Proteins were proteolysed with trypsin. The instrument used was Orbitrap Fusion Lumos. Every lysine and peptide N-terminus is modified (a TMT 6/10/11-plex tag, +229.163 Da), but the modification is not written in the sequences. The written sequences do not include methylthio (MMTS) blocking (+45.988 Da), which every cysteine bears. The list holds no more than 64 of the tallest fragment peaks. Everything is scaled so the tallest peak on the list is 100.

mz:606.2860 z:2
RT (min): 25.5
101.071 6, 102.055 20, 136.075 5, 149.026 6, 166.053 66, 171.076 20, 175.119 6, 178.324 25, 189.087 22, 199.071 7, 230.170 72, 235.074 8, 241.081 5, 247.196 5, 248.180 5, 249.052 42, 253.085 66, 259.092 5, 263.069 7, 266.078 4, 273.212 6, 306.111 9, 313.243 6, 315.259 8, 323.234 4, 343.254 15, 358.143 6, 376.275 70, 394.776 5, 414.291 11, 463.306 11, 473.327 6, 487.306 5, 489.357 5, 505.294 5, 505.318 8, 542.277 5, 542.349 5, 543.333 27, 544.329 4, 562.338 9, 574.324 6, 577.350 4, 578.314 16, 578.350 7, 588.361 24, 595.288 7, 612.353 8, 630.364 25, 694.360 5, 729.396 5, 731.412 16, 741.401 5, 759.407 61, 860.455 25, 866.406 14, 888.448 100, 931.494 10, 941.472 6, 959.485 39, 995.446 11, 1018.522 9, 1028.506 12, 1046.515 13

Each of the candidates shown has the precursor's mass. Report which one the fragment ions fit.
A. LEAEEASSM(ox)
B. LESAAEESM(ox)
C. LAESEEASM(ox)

The answer is C. The counts of b and y ions that match are 6 for A, 6 for B and 10 for C.

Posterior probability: 0.99
Ion assignments: 888.448 b6, 230.170 whole tag, 253.085 y2, 166.053 y1, 759.407 b5, 959.485 b7, 543.333 b3, 630.364 b4, 860.455 a6, 189.087 y2-CH4SO, 102.055 Imm-E, 731.412 a5, 343.254 b1, 1046.515 b8, 1028.506 b8-H2O, 414.291 b2, 931.494 a7, 306.111 y3-H2O, 1018.522 a8, 612.353 b4-H2O, 315.259 a1, 235.074 y2-H2O, 941.472 b7-H2O, 259.092 int. EE, 241.081 int. EE-H2O, 741.401 b5-H2O